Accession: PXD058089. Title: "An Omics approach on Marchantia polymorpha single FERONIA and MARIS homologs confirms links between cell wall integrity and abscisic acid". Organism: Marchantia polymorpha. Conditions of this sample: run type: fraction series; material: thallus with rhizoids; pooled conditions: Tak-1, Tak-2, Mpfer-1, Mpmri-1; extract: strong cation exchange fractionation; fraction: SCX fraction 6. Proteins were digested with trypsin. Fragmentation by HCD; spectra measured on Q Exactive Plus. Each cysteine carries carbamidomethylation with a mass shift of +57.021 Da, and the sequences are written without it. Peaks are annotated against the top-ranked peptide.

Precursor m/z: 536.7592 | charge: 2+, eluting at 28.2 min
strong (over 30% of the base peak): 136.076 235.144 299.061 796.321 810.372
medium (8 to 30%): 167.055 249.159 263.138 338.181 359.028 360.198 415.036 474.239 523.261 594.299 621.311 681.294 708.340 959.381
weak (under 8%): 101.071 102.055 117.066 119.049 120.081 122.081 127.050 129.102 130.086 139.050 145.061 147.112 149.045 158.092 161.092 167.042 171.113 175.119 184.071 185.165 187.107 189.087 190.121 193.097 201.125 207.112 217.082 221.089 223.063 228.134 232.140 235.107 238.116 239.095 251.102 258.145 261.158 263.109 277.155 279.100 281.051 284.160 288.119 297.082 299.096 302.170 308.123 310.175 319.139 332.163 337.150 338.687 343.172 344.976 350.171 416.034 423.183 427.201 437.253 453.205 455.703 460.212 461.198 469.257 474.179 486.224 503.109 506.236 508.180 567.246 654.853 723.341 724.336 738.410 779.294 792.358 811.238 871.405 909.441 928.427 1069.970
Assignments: y1 175.119, y2 232.140, y4 360.198, y5 523.261, y6 594.299, y7 723.341, y8 810.372, y9 909.441, b2 263.138, b3 350.171, y1-NH3 158.092, y4-NH3 343.172, y5-NH3 506.236, y8-H2O 792.358, b3-H2O 332.163, b4-H2O 461.198, a2 235.144, VS internal 187.107, SE-CO internal 189.087, AY-CO internal 207.112, SE internal 217.082, AY internal 235.107, SEA internal 288.119, imm. E 102.055, imm. Y 136.076
Top hit: YVSEAYGAGR
Confidence in the match: very strong, 99%
Formula: C47H69N13O16
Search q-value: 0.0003
Residues whose order the peaks leave open: G7-A8